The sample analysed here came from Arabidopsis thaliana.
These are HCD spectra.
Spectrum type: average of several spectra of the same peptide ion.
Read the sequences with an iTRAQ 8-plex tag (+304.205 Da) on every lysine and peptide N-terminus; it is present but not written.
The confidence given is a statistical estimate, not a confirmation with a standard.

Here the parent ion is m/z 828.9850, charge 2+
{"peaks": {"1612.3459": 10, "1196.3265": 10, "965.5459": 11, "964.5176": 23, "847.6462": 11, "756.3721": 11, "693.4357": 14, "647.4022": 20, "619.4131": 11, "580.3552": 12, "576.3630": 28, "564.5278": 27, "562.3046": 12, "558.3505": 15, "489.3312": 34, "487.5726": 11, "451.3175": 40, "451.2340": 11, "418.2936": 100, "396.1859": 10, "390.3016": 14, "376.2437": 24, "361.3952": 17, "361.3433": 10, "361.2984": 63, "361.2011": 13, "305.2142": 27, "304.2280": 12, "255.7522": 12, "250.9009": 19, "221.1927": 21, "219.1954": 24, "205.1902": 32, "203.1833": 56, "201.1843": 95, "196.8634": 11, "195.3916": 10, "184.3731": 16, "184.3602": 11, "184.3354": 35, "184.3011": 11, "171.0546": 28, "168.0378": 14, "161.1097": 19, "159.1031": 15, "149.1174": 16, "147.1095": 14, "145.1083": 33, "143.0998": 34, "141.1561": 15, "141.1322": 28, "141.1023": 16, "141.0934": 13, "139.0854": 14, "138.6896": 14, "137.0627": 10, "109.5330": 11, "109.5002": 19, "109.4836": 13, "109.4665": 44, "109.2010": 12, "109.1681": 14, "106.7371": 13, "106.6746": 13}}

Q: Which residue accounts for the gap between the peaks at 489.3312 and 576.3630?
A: The gap amounts to 87.0318; the matching residue is serine (S) at residue mass 87.0320.

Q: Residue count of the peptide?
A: It has 10 residues.

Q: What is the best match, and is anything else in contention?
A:
- LASATTDLEK	high

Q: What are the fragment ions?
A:
* 418.2936 = b1
* 451.3175 = y1
* 489.3312 = b2
* 576.3630 = b3
* 305.2142 = tag ion
* 964.5176 = b7
* 647.4022 = b4
* 558.3505 = b3-H2O
* 693.4357 = y3
* 390.3016 = a1
* 580.3552 = y2
* 619.4131 = a4

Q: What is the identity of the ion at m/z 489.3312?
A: m/z 489.3312, ion b2, the first 2 residues (LA), charge 1+.